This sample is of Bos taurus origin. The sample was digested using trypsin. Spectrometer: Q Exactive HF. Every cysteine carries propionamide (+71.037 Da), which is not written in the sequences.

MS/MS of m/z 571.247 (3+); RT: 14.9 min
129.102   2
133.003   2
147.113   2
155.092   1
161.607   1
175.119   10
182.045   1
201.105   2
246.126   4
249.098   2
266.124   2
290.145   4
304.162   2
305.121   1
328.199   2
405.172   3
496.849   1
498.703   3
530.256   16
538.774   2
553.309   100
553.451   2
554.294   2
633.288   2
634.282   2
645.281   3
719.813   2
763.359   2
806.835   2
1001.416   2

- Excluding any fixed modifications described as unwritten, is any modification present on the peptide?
  Modifications to report: none.

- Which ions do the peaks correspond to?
  175.119 is y1 | 246.126 is a2 | 304.162 is y2 | 498.703 is b8^2+ | 530.256 is y4 | 645.281 is y5 | 719.813 is y12^2+ | 806.835 is y13^2+ | 1001.416 is y9

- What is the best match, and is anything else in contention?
  * VCYHHGNNADPEER: 99%

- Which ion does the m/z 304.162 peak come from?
  The ion y2 accounts for m/z 304.162: the last 2 residues (ER), charge 1+.